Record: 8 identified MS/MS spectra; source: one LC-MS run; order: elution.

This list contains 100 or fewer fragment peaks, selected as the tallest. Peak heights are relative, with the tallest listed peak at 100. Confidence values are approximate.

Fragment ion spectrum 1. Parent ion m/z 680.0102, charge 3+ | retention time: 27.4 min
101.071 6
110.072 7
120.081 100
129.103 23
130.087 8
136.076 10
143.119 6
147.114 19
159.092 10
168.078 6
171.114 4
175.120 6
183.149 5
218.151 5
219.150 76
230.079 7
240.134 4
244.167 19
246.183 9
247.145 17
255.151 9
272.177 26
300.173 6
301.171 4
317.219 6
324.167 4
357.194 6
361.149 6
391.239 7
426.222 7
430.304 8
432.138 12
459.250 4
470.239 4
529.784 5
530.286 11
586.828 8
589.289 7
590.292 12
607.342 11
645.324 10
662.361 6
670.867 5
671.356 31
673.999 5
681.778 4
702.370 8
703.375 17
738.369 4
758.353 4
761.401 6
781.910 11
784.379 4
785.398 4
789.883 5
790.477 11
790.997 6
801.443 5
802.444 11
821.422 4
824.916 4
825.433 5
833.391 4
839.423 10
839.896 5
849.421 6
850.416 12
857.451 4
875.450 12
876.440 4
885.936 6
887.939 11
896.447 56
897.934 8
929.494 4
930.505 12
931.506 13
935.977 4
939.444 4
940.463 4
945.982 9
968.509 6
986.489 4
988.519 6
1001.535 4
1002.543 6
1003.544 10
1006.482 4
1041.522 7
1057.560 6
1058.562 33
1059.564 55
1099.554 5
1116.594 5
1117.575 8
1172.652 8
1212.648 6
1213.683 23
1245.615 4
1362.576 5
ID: FVNDSDFPIKNSEDLAVK
P(correct): 0.99
Modified residues: none | Mass error: +1.6 ppm | Backbone bonds with an ion: 12 of 17 | Source protein: MTH865-like family protein (MMP1158, Q6LY35) | Measured neutral mass: 2037.009 Da
Peak assignments:
147.114: y_1
246.183: y_2
317.219: y_3
430.304: y_4
761.401: y_7
875.450: y_8
1003.544: y_9
1213.683: y_11
607.342: y_11++
781.910: y_14++
839.423: y_15++
896.447: y_16++
945.982: y_17++
247.145: b_2
129.103: y_1-H2O
130.087: y_1-NH3
887.939: y_16-NH3++
219.150: a_2
432.138: int(NDSD)
120.081: imm(F)
Further peaks fit a co-eluting peptide: WLGAQVLYGHGR, charge 2, m/z 678.87; its peaks: y_1 175.120, b_2 300.173, b_3 357.194, y_4 426.222, y_5 589.289, y_6 702.370, y_7 801.443, y_8 929.494, b_8 931.506, y_10 1057.560

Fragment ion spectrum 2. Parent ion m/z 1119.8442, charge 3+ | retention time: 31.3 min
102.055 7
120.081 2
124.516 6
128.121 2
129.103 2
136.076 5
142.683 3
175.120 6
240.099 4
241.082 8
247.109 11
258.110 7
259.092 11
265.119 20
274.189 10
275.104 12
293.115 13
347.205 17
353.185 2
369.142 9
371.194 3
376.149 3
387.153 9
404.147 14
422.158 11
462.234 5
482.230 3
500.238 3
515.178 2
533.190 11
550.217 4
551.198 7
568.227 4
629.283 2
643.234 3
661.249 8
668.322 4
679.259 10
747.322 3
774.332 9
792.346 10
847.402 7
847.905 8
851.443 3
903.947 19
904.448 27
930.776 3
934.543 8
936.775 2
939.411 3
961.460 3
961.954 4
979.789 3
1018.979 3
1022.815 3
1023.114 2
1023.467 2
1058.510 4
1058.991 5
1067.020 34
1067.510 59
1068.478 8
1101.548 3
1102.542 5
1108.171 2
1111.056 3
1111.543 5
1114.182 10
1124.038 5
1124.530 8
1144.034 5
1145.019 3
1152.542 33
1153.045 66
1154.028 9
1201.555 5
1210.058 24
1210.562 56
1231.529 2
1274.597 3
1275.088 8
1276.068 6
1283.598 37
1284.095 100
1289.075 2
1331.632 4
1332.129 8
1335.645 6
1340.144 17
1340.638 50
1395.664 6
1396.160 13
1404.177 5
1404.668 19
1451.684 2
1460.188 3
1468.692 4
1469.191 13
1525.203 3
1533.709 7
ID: EYEEQLFDGNPNDIRSDSFSYNFKDTAR
P(correct): 0.99
Modified residues: none | Mass error: +7.4 ppm | Backbone bonds with an ion: 18 of 27 | Source protein: Hemolysin-type calcium-binding repeat protein (DVU_1012, Q72DB7) | Measured neutral mass: 3356.511 Da
Peak assignments:
175.120: y_1
347.205: y_3
462.234: y_4
851.443: y_7
1101.548: y_9
1335.645: y_11
668.322: y_11++
847.402: y_14++
903.947: y_15++
961.460: y_16++
1067.020: y_18++
1124.038: y_19++
1152.542: y_20++
1210.058: y_21++
1283.598: y_22++
1340.144: y_23++
1404.177: y_24++
1468.692: y_25++
293.115: b_2
422.158: b_3
551.198: b_4
679.259: b_5
792.346: b_6
939.411: b_7
1058.510: y_18-NH3++
1144.034: y_20-NH3++
1201.555: y_21-NH3++
1274.597: y_22-H2O++
1275.088: y_22-NH3++
1331.632: y_23-NH3++
1395.664: y_24-NH3++
1460.188: y_25-NH3++
275.104: b_2-H2O
404.147: b_3-H2O
533.190: b_4-H2O
661.249: b_5-H2O
774.332: b_6-H2O
102.055: a_1
265.119: a_2
1114.182: p-NH3+++
240.099: int(EQ-H2O)
241.082: int(EE-H2O)
258.110: int(EQ)
259.092: int(EE)
353.185: int(EQL-H2O)
369.142: int(EEQ-H2O)
371.194: int(EQL)
387.153: int(EEQ)
500.238: int(EEQL)
550.217: int(YEEQ)
120.081: imm(F)
136.076: imm(Y)
847.905: y_14++ M+1
904.448: y_15++ M+1
961.954: y_16++ M+1
1153.045: y_20++ M+1
1210.562: y_21++ M+1
1284.095: y_22++ M+1
1332.129: y_23-NH3++ M+1
1340.638: y_23++ M+1
1396.160: y_24-NH3++ M+1

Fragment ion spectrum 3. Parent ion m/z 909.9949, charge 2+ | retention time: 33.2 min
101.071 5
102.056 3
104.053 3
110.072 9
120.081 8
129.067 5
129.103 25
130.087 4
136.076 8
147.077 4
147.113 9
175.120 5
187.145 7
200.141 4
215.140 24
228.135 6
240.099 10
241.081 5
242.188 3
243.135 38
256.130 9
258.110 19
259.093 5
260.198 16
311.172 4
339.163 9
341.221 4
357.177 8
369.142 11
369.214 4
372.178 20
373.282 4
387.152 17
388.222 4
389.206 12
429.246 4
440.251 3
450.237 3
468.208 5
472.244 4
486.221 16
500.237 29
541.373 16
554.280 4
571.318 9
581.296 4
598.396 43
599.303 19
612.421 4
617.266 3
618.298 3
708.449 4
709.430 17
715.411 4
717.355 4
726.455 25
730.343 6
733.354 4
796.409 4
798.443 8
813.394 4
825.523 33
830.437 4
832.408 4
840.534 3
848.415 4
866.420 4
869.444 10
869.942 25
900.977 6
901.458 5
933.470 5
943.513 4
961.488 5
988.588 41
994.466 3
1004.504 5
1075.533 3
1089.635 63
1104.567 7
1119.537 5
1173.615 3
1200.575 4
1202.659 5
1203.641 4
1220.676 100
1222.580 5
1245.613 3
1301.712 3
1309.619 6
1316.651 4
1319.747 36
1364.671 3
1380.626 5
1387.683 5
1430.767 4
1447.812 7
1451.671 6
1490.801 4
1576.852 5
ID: IEEQVMTYVQGPAILK
P(correct): 0.99
Modified residues: none | Mass error: +8.5 ppm | Backbone bonds with an ion: 13 of 15 | Source protein: Ion-translocating oxidoreductase complex subunit G (rnfG, Q727R1) | Measured neutral mass: 1817.975 Da
Peak assignments:
147.113: y_1
260.198: y_2
373.282: y_3
541.373: y_5
598.396: y_6
726.455: y_7
825.523: y_8
988.588: y_9
1089.635: y_10
1220.676: y_11
1319.747: y_12
1447.812: y_13
1576.852: y_14
243.135: b_2
372.178: b_3
500.237: b_4
599.303: b_5
730.343: b_6
994.466: b_8
129.103: y_1-H2O
130.087: y_1-NH3
242.188: y_2-H2O
709.430: y_7-NH3
1202.659: y_11-H2O
1203.641: y_11-NH3
1430.767: y_13-NH3
581.296: b_5-H2O
215.140: a_2
472.244: a_4
900.977: p-H2O++
200.141: int(QV-CO)
228.135: int(QV)
240.099: int(EQ-H2O)
241.081: int(EE-H2O)
258.110: int(EQ)
259.093: int(EE)
357.177: int(EQV)
369.142: int(EEQ-H2O)
387.152: int(EEQ)
486.221: int(EEQV)
101.071: imm(Q)
102.056: imm(E)
104.053: imm(M)
136.076: imm(Y)

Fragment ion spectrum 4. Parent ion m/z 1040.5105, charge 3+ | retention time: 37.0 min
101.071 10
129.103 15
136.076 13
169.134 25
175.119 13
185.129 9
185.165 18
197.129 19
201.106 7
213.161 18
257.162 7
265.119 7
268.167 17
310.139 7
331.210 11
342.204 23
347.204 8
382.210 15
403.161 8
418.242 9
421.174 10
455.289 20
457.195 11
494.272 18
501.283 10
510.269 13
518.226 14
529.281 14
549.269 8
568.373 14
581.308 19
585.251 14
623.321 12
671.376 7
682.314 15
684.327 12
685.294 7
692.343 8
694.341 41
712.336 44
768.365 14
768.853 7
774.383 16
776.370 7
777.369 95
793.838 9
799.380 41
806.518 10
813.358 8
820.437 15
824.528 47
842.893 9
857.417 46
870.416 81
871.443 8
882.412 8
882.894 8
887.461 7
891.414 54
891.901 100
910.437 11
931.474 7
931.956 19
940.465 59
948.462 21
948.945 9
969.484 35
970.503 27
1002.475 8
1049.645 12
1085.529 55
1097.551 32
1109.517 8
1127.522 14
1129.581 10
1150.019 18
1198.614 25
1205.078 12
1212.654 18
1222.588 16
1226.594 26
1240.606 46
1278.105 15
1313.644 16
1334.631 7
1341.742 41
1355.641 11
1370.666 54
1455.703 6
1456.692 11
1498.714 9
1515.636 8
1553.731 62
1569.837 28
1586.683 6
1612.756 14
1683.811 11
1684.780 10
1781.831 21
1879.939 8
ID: EYQKYPFGGGIPVANQGDIDIYAEYGVR
P(correct): 0.99
Modified residues: none | Mass error: +1.9 ppm | Backbone bonds with an ion: 18 of 27 | Source protein: Tetrahydromethanopterin S-methyltransferase subunit E (mtrE, Q6LWZ4) | Measured neutral mass: 3118.510 Da
Peak assignments:
175.119: y_1
331.210: y_3
494.272: y_4
623.321: y_5
857.417: y_7
970.503: y_8
1085.529: y_9
1198.614: y_10
1313.644: y_11
1370.666: y_12
1498.714: y_13
1612.756: y_14
1683.811: y_15
1879.939: y_17
940.465: y_17++
421.174: b_3
549.269: b_4
712.336: b_5
1127.522: b_10
1240.606: b_11
257.162: y_2-NH3
931.956: y_17-NH3++
403.161: b_3-H2O
1109.517: b_10-H2O
1222.588: b_11-H2O
1205.078: b_22-NH3++
265.119: a_2
268.167: int(GIP)
342.204: int(IDI)
382.210: int(PVAN)
510.269: int(PVANQ)
529.281: int(PFGGGI)
101.071: imm(Q)
136.076: imm(Y)

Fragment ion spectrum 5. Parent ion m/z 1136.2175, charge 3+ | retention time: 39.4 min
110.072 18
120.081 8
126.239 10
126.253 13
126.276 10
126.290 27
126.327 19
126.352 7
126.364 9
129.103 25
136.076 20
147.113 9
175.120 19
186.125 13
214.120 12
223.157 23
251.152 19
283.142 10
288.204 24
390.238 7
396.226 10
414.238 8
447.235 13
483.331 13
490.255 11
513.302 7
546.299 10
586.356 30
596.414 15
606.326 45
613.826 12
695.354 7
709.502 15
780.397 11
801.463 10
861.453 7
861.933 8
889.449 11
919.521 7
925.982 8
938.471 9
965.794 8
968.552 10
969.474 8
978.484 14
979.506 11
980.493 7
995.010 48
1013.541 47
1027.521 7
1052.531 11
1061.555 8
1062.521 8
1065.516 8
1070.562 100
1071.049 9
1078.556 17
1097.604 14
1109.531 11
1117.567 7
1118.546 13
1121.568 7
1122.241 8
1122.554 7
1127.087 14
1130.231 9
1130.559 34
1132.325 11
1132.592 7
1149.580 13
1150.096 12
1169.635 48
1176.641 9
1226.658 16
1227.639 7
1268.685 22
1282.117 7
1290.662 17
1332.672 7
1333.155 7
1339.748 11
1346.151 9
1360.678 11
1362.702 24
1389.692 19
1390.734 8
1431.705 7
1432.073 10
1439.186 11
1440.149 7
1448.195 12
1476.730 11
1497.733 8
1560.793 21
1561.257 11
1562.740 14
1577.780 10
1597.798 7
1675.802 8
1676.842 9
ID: NVSLVWQAEEFDIPLRERDEEGFTEELR
P(correct): 0.90
Modified residues: none | Mass error: -5.0 ppm | Backbone bonds with an ion: 12 of 27 | Source protein: DUF4412 domain-containing protein (Dvul_2378, A0A0H3AAN7) | Measured neutral mass: 3405.631 Da
Peak assignments:
175.120: y_1
288.204: y_2
546.299: y_4
980.493: y_8
1109.531: y_9
938.471: y_15++
995.010: y_16++
1052.531: y_17++
214.120: b_2
414.238: b_4
513.302: b_5
1027.521: b_9
1149.580: b_19++
1117.567: y_18-NH3++
1282.117: y_21-NH3++
1346.151: y_22-NH3++
1439.186: y_23-NH3++
283.142: b_3-H2O
396.226: b_4-H2O
186.125: a_2
1130.231: p-H2O+++
1130.559: p-NH3+++
120.081: imm(F)

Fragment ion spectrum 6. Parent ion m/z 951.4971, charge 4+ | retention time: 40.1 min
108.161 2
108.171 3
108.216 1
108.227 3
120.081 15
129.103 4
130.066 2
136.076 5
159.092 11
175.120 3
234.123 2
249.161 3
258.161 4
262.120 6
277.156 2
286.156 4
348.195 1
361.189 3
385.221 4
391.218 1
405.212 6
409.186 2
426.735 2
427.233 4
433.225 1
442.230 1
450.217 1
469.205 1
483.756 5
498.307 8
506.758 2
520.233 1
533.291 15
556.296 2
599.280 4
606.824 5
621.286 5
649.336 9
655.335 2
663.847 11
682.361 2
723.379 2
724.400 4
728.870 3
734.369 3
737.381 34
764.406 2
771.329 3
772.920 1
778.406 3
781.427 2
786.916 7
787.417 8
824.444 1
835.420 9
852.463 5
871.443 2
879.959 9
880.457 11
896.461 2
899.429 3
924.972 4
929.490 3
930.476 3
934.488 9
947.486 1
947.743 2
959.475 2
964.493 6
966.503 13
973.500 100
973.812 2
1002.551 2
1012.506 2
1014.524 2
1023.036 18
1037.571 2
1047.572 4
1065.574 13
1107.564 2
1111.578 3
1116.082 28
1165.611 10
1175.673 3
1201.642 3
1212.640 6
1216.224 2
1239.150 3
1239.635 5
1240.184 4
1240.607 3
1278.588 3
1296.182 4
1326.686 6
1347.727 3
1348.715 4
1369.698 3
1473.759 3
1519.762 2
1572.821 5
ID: RLDLPEGANVFNFVWVPGGSKGDGDKIVTLTDTER
P(correct): 0.99
Modified residues: none | Mass error: +7.0 ppm | Backbone bonds with an ion: 27 of 34 | Source protein: FG-GAP repeat protein (DVU_3190, Q725K4) | Measured neutral mass: 3801.959 Da
Peak assignments:
175.120: y_1
405.212: y_3
520.233: y_4
621.286: y_5
734.369: y_6
835.420: y_7
934.488: y_8
1047.572: y_9
1175.673: y_10
1347.727: y_12
1519.762: y_14
824.444: y_15++
896.461: y_17++
924.972: y_18++
973.500: y_19++
649.336: y_19+++
1023.036: y_20++
682.361: y_20+++
1116.082: y_21++
1165.611: y_22++
1239.150: y_23++
1369.698: y_25++
385.221: b_3
498.307: b_4
724.400: b_6
781.427: b_7
391.218: b_7++
852.463: b_8
426.735: b_8++
966.503: b_9
483.756: b_9++
1065.574: b_10
533.291: b_10++
1212.640: b_11
606.824: b_11++
1326.686: b_12
663.847: b_12++
1473.759: b_13
737.381: b_13++
1572.821: b_14
786.916: b_14++
879.959: b_15++
929.490: b_16++
286.156: y_2-H2O
964.493: y_19-H2O++
1014.524: y_20-NH3++
1107.564: y_21-NH3++
764.406: b_7-NH3
655.335: b_12-NH3++
728.870: b_13-NH3++
778.406: b_14-NH3++
871.443: b_15-NH3++
234.123: int(FN-CO)
262.120: int(FN)
361.189: int(NVF)
409.186: int(FNF)
427.233: int(PGGSK)
433.225: int(FVW)
469.205: int(PEGAN)
120.081: imm(F)
159.092: imm(W)
787.417: b_14++ M+1
880.457: b_15++ M+1

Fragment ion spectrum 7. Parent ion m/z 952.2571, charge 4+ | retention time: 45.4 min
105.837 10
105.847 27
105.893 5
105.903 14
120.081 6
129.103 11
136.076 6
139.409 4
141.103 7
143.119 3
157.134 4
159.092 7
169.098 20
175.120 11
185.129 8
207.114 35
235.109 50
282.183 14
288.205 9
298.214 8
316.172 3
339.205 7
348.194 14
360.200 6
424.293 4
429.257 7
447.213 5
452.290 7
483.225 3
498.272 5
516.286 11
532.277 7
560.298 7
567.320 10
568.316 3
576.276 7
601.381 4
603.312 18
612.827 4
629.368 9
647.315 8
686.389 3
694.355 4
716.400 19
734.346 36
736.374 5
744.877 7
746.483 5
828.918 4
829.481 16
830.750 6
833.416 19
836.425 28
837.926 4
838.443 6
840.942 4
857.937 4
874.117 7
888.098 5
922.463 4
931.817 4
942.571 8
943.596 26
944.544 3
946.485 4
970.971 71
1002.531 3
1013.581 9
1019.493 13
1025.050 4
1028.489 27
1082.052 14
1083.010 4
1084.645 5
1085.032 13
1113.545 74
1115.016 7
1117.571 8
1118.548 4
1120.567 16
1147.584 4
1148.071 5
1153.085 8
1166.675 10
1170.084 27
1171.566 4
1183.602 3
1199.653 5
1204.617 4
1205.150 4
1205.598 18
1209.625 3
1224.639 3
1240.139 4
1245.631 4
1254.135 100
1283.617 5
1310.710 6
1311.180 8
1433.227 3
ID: LALMMPGADAPRPHFHVAVLDPAAQDAALLLAEDLR
P(correct): 0.99
Modified residues: none | Mass error: +4.9 ppm | Backbone bonds with an ion: 18 of 35 | Source protein: Histidine--tRNA ligase (hisS, P62379) | Measured neutral mass: 3804.999 Da
Peak assignments:
175.120: y_1
288.205: y_2
532.277: y_4
603.312: y_5
716.400: y_6
829.481: y_7
942.571: y_8
1084.645: y_10
1199.653: y_11
185.129: b_2
298.214: b_3
429.257: b_4
560.298: b_5
1224.639: b_12
612.827: b_12++
1120.567: b_21++
1204.617: b_23++
1240.139: b_24++
931.817: b_27+++
1310.710: y_12-NH3
157.134: a_2
120.081: imm(F)
Further peaks fit a co-eluting peptide: SFLPALGIDPERFQYTWVSASEGQR, charge 3, m/z 952.15; its peaks: b_2 235.109, b_3 348.194, y_3 360.200, b_5 516.286, y_5 576.276, b_6 629.368, y_6 647.315, b_7 686.389, y_7 734.346, y_8 833.416, y_9 1019.493, y_11 1283.617

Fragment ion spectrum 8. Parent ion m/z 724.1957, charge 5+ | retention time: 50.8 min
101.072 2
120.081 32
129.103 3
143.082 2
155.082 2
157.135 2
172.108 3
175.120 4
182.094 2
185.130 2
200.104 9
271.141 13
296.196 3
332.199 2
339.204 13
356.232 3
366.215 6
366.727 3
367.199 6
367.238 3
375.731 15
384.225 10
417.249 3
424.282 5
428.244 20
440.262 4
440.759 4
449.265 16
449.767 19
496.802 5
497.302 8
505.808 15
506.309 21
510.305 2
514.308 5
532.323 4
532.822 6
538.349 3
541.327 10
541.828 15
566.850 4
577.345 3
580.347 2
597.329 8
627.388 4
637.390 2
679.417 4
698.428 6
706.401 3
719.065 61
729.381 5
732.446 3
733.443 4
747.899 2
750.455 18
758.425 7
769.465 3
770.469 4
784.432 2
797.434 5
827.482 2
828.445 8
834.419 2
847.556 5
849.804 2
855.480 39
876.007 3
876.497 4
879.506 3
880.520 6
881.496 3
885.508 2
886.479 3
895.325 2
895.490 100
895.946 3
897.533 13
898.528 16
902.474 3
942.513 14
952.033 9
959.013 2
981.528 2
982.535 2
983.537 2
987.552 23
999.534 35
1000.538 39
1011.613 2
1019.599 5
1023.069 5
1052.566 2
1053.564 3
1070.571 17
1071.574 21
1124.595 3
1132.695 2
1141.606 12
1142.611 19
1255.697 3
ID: SGKEVDLVLEGEETELDKSVVEVIGDPLVHLIR
P(correct): 0.90
Modified residues: none | Mass error: +4.8 ppm | Backbone bonds with an ion: 8 of 32 | Source protein: Chemotaxis protein CheA (cheA-3, Q72AC5) | Measured neutral mass: 3615.942 Da
Peak assignments:
175.120: y_1
538.349: y_4
847.556: y_7
424.282: y_7++
1019.599: y_9
510.305: y_9++
1132.695: y_10
566.850: y_10++
849.804: y_23+++
729.381: b_7
828.445: b_8
1070.571: b_10
367.238: y_6-NH3++
1052.566: b_10-H2O
1053.564: b_10-NH3
1071.574: b_10 M+1

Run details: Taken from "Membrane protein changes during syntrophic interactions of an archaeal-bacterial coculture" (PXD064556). Organisms in this study: Nitratidesulfovibrio vulgaris str. Hildenborough and Methanococcus maripaludis S2. Sample conditions: material: whole cells; medium: CCMA medium, anaerobic, 37 °C; time: stationary phase. Enzymatic digestion was performed using trypsin. Instrument = Orbitrap Exploris 480; fragmentation = HCD.